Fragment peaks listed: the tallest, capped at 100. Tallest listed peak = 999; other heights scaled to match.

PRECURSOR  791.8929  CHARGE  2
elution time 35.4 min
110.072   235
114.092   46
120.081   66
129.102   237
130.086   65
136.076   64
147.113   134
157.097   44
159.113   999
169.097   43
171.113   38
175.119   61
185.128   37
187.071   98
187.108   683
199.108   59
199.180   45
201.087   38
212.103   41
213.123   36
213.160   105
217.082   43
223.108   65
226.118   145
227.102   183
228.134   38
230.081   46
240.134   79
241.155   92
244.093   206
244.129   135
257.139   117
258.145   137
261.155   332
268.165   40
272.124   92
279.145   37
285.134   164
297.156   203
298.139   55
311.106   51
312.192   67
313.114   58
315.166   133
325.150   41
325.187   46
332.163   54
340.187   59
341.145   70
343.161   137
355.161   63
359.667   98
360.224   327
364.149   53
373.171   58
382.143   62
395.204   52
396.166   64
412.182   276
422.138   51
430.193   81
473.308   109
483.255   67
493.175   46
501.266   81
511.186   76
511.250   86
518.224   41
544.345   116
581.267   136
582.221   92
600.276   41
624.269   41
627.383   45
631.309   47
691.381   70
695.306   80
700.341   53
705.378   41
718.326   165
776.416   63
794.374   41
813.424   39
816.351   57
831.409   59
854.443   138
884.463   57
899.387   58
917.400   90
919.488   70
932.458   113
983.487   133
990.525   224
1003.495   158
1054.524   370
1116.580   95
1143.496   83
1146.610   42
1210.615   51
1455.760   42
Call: SVADGVAEYM(+15.99)AIVNK
Assignment confidence: 0.99
Also possible: none
Monoisotopic mass: 1581.7709 Da | Error: +0.2 ppm | Backbone bonds with an ion: 13 of 14 | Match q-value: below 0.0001 | Species: Aliivibrio salmonicida | Measured neutral mass: 1581.771 Da
Peak assignments: 159.113: a2; 187.108: b2; 1054.524: y9; 261.155: y2; 360.224: y3; 412.182: b5-H2O; 129.102: y1-H2O; 990.525: y9-CH4SO; 244.093: internal-ADG; 854.443: y7; 258.145: b3; 343.161: internal-VADG; 244.129: y2-NH3; 147.113: y1; 983.487: y8; 544.345: y5; 473.308: y4; 213.160: internal-IV; 187.071: internal-AD; 272.124: internal-DGV; 511.250: b6-H2O; 430.193: b5; 240.134: b3-H2O; 511.186: internal-AEYM(+15.99); 919.488: y8-CH4SO; 691.381: y6; 130.086: y1-NH3; 136.076: imm. Y; 355.161: b4-H2O; 382.143: internal-YM(+15.99)A; 373.171: b4; 332.163: internal-M(+15.99)AI; 364.149: internal-AEY; 1210.615: y11; 311.106: internal-YM(+15.99); 627.383: y6-CH4SO; 157.097: internal-GV; 169.097: b2-H2O; 1146.610: y11-CH4SO; 228.134: internal-GVA; 201.087: internal-AE; 171.113: internal-VA; 185.128: internal-AI
Probable second peptide in the scan: HFESVTDTPEIIATIHGEGYR, charge 3, m/z 791.39; its peaks: 175.119: y1; 285.134: b2; 395.204: y3; 581.267: y5; 600.276: b5; 718.326: y6; 816.351: b7; 831.409: y7; 917.400: b8; 932.458: y8; 1003.495: y9; 1116.580: y10; 1143.496: b10; 1455.760: y13

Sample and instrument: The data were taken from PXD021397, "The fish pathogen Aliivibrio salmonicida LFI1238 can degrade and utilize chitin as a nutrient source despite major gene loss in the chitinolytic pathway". The sample is from Aliivibrio salmonicida LFI1238. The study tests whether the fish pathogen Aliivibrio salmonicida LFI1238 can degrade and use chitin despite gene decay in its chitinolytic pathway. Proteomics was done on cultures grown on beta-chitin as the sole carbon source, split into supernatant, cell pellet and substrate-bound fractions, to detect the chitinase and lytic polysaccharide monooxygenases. Conditions of this sample: strain: LFI1238; medium: minimal medium with 1% beta-chitin as sole carbon source; time: mid-exponential phase. Digestion protease: trypsin. Run on Q Exactive, fragmented with HCD.